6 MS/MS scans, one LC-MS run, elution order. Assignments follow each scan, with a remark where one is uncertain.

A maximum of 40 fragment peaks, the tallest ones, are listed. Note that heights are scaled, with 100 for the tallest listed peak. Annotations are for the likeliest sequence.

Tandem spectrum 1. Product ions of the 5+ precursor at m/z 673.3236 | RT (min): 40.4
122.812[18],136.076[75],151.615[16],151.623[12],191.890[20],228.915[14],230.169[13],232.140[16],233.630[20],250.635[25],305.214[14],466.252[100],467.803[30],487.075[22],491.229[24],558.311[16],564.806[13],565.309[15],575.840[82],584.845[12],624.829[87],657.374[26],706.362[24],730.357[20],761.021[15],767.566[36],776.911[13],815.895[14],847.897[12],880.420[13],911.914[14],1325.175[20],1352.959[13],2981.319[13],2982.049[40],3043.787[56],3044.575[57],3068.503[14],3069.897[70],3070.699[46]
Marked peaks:
y2+: 232.140
y4+: 466.252
y4++: 233.630
y7++: 564.806
y10++: 730.357
y13++: 911.914
b6++: 624.829
b7++: 706.362
b4-H3PO4++: 467.803
b5-H2O++: 558.311
b6-H3PO4++: 575.840
b7-H3PO4++: 657.374
imm(Y): 136.076
tag ion: 305.214
y7++ 13C: 565.309
What it could be:
* [TMTpro]-K[TMTpro]GS[Phospho]ATDYQESM[Oxidation]DTDK[TMTpro]DDPHGR selected as M+1 (80%)
* something else (20%)
Observed mass: 3361.582 Da (M+1 peak)

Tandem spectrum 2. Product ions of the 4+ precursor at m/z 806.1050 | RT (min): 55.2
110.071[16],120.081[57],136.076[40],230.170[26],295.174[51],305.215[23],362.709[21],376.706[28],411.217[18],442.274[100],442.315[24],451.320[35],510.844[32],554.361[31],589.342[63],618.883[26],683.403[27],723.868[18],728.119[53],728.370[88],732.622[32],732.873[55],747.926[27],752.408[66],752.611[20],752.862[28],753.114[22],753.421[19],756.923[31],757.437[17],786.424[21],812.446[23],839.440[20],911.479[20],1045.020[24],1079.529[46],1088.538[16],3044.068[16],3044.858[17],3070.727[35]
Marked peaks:
y1+: 451.320
y2++: 442.315
y3++: 510.844
y4++: 554.361
y5++: 618.883
y6++: 683.403
y7++: 747.926
y8++: 812.446
b1+: 442.274
b2+: 589.342
b2++: 295.174
b3+: 752.408
b3++: 376.706
b4+: 839.440
y10-H3PO4++: 911.479
b4-H2O++: 411.217
imm(H): 110.071
imm(F): 120.081
imm(Y): 136.076
tag ion: 305.215
What it could be:
* [TMTpro]-HFYSS[Phospho]S[Phospho]ES[Phospho]EEEEESHK[TMTpro]K[TMTpro] (35%)
* [TMTpro]-HFYS[Phospho]S[Phospho]SES[Phospho]EEEEESHK[TMTpro]K[TMTpro] (30%)
* [TMTpro]-HFYS[Phospho]SS[Phospho]ES[Phospho]EEEEESHK[TMTpro]K[TMTpro] (25%)
* [TMTpro]-HFYS[Phospho]S[Phospho]S[Phospho]ESEEEEESHK[TMTpro]K[TMTpro] (5%)
Too few site-determining ions to place the modification firmly.
Species: Mus musculus | Observed mass: 3220.391 Da

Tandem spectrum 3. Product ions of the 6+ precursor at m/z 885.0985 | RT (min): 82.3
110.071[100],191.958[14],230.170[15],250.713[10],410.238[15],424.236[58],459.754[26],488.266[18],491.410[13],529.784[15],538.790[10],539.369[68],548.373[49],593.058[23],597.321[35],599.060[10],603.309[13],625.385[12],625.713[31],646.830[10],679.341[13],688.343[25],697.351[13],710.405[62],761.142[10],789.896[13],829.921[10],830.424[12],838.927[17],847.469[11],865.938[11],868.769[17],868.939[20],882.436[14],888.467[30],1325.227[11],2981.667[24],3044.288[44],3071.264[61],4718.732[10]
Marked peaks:
y2+: 548.373
y4++: 539.369
y8+++: 625.713
b2+: 597.321
b3+: 710.405
b4+: 847.469
b4++: 424.236
b5++: 459.754
b6++: 488.266
b7++: 538.790
b8++: 603.309
b9++: 646.830
b10++: 697.351
b13++: 838.927
b14++: 888.467
b7-H2O++: 529.784
b10-H2O++: 688.343
b13-H2O++: 829.921
imm(H): 110.071
b13-H2O++ 13C: 830.424
What it could be:
* [TMTpro]-YELHAGTESTPSVVVHVC[Carbamidomethyl]DS[Phospho]DMEEEEDPK[TMTpro]TS[Phospho]PK[TMTpro]PK[TMTpro] selected as M+1 (55%)
* [TMTpro]-YELHAGTEST[Phospho]PSVVVHVC[Carbamidomethyl]DSDMEEEEDPK[TMTpro]TS[Phospho]PK[TMTpro]PK[TMTpro] selected as M+1 (15%)
* [TMTpro]-YELHAGTESTPSVVVHVC[Carbamidomethyl]DSDMEEEEDPK[TMTpro]T[Phospho]S[Phospho]PK[TMTpro]PK[TMTpro] selected as M+1 (10%)
* something else (20%)
Too few site-determining ions to place the modification firmly.
Observed mass: 5304.547 Da (M+1 peak)

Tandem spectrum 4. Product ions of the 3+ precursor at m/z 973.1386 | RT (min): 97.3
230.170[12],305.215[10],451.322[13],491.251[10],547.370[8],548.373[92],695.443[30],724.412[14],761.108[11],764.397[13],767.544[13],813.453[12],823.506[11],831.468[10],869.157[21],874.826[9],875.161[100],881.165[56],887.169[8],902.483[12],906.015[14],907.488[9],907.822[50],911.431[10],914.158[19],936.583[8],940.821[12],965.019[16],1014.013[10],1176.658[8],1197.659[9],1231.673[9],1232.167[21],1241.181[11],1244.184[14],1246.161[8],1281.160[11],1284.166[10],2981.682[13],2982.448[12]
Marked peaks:
y1+: 451.322
y2+: 548.373
y3+: 695.443
y4+: 823.506
y5+: 936.583
y7-H2O+: 1176.658
y10-H3PO4++: 906.015
b5-H3PO4+: 911.431
tag ion: 305.215
What it could be:
* [TMTpro]-S[Phospho]RS[Phospho]VDK[TMTpro]S[Phospho]DEELQFPK[TMTpro] (85%)
* something else (15%)
Monoisotopic mass: 2916.3894 Da | Error: +1.6 ppm | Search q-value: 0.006 | Species: Mus musculus | Observed mass: 2916.394 Da

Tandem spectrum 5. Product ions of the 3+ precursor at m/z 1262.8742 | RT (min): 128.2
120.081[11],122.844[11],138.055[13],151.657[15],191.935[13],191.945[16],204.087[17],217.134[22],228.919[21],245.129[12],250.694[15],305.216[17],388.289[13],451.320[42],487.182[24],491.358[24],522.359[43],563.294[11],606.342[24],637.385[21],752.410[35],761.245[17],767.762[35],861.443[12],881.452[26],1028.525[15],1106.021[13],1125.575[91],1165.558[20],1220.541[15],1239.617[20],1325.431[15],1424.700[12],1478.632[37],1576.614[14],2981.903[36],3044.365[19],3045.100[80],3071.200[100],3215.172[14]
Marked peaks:
y1+: 451.320
y2+: 522.359
y3+: 637.385
y4+: 752.410
y5+: 881.452
y6+: 1028.525
y7+: 1125.575
y7++: 563.294
y8+: 1239.617
y11+: 1424.700
y19++: 1106.021
b3+: 606.342
b11+: 1576.614
b5-H3PO4+: 861.443
b8-H3PO4+: 1220.541
b11-H3PO4+: 1478.632
PF-CO internal: 217.134
PF internal: 245.129
imm(F): 120.081
tag ion: 305.216
What it could be:
* [TMTpro]-ATEWS[Phospho]DDESGNPFGGNEANGGANPFEDDAK[TMTpro] (90%)
Monoisotopic mass: 3785.6252 Da | Error: -6.4 ppm | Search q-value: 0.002 | Species: Mus musculus | Observed mass: 3785.601 Da

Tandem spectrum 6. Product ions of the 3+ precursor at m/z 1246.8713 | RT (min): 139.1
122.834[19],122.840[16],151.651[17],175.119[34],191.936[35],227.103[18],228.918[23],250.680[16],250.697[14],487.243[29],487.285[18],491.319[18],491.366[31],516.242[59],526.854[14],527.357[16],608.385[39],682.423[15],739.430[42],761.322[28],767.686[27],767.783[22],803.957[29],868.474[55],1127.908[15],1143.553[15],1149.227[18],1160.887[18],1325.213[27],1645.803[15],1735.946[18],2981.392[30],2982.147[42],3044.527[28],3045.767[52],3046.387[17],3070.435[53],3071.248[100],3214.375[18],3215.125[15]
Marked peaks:
y1+: 175.119
y4+: 516.242
b4++: 526.854
b5++: 608.385
b7++: 739.430
b8++: 803.957
b9+: 1735.946
b9++: 868.474
b4++ 13C: 527.357
What it could be:
* [TMTpro]-K[TMTpro]TTLYFDEEPELEM[Oxidation]ES[Phospho]LT[Phospho]DS[Phospho]PEDR (80%)
* something else (20%)
Observed mass: 3737.592 Da

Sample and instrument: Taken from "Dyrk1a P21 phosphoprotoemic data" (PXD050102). Derived from Mus musculus. Recorded for this sample: material: whole brain; time: postnatal day 21; extract: phosphopeptide immunoaffinity enrichment. Proteins were proteolysed with trypsin. Spectra were recorded on Orbitrap Fusion using HCD fragmentation.